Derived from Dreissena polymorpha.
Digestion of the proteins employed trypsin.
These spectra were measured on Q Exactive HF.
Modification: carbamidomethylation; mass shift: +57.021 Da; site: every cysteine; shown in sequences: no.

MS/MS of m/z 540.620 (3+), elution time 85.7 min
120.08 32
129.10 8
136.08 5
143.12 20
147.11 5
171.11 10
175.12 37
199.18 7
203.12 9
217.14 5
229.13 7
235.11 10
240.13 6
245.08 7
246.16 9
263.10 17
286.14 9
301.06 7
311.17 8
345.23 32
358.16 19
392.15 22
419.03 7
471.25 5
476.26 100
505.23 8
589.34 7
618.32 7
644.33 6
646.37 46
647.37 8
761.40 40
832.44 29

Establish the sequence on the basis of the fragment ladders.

The precursor, m/z 540.620 with charge state 3+, has neutral mass 1618.838 Da.

Here is the y series, read from the C-terminus and starting from water plus a proton (19.018):
y1 175.12: +156.10 = R
y2 246.16: +71.04 = A
y3 345.23: +99.07 = V
y4 476.26: +131.03 = M
y5 589.34: +113.08 = L/I
y6 646.37: +57.03 = G
y7 761.40: +115.03 = D
y8 832.44: +71.04 = A
From the last y ion to the intact peptide (MH+): 787.41 = unidentified residues

Beginning at a proton (1.007), read the b ions from the N-terminus:
b2 263.10: +262.09 = possibly D + F, or M + M
b3 392.15: +129.05 = E
b4 505.23: +113.08 = L/I
b5 618.32: +113.09 = L/I

The complement of y 832.44 lies 170.09 from b 618.32: possibly A + V, or G + L/I

Together the steps give [gap 262.09]ELL[gap 170.09]ADGLMVAR, with each open stretch written as its mass. Mass does not tell L from I, so L stands for either.

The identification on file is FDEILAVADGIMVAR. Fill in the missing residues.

Gap 262.09 -> FD (262.095)
Gap 170.09 -> AV (170.106)
Its calculated mass is 1618.839 Da, and the precursor gives 1618.838.

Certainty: 99%
Peaks accounted for: 175.12 y1 +R | 246.16 y2 +A | 345.23 y3 +V | 476.26 y4 +M | 589.34 y5 +I | 646.37 y6 +G | 761.40 y7 +D | 832.44 y8 +A | 263.10 b2 +FD | 392.15 b3 +E | 505.23 b4 +I | 618.32 b5 +L | 229.13 y2-NH3 | 235.11 a2 | 143.12 int AV-CO | 171.11 int AV | 245.08 int DE | 286.14 int VAD | 358.16 int DEI | 471.25 int DEIL | 120.08 imm. F